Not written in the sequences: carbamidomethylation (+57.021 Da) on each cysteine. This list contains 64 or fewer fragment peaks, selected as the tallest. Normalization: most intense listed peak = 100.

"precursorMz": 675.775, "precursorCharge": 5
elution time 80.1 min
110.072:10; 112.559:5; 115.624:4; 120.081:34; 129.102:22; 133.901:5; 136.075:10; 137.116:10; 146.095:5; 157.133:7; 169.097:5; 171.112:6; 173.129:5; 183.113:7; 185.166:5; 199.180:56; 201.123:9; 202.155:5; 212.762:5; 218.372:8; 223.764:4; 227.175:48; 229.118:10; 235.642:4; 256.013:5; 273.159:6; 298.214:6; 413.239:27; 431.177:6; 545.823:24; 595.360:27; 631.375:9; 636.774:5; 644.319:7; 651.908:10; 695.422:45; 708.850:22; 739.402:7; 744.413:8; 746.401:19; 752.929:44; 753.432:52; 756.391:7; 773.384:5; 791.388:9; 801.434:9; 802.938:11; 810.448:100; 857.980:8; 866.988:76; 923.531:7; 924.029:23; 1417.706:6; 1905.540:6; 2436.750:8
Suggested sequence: LLADPTGAFGKETDLLLDDSLVSIFGNRRLK
Certainty: fairly confident, 90%
Explained intensity: 76%; Cleavages seen: 13 of 30; Source protein: Peroxiredoxin-5, mitochondrial (PRDX5, P30044); Location: 149-179; Species: Homo sapiens; Observed mass: 3373.839 Da; Order not shown by the fragments: P5-A8, F9-D14, S23-K31
Peaks accounted for:
110.072:10 [?]; 112.559:5 [?]; 115.624:4 [?]; 120.081:34 [immonium F]; 129.102:22 [y1-H2O]; 133.901:5 [?]; 136.075:10 [?]; 137.116:10 [?]; 146.095:5 [?]; 157.133:7 [?]; 169.097:5 [?]; 171.112:6 [?]; 173.129:5 [internal SL-CO]; 183.113:7 [internal SL-H2O]; 185.166:5 [?]; 199.180:56 [a2]; 201.123:9 [internal SL]; 202.155:5 [?]; 212.762:5 [?]; 218.372:8 [?]; 223.764:4 [?]; 227.175:48 [b2]; 229.118:10 [internal DL]; 235.642:4 [?]; 256.013:5 [?]; 273.159:6 [?]; 298.214:6 [b3]; 413.239:27 [b4]; 431.177:6 [internal LDDS]; 545.823:24 [y9 2+]; 595.360:27 [y10 2+]; 631.375:9 [?]; 636.774:5 [?]; 644.319:7 [?]; 651.908:10 [y11 2+]; 695.422:45 [y12 2+]; 708.850:22 [b14 2+]; 739.402:7 [b8]; 744.413:8 [y13-NH3 2+]; 746.401:19 [?]; 752.929:44 [y13 2+]; 753.432:52 [y13 2+ M+1]; 756.391:7 [b15-H2O 2+]; 773.384:5 [?]; 791.388:9 [?]; 801.434:9 [y14-H2O 2+]; 802.938:11 [?]; 810.448:100 [y14 2+]; 857.980:8 [y15-H2O 2+]; 866.988:76 [y15 2+]; 923.531:7 [y16 2+]; 924.029:23 [?]; 1417.706:6 [?]; 1905.540:6 [?]; 2436.750:8 [?]

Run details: The sample material stems from Homo sapiens. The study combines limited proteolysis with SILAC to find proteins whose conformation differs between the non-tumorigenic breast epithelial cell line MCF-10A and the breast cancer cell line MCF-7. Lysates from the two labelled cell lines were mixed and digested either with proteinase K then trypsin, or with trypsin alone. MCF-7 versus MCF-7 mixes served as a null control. Recorded for this sample: strain: MCF-7; material: cell lysate; method: SILAC, Q Exactive; silac pair: MCF-7 vs MCF-7 control. For digestion, trypsin was used. Ion dissociation was performed by HCD.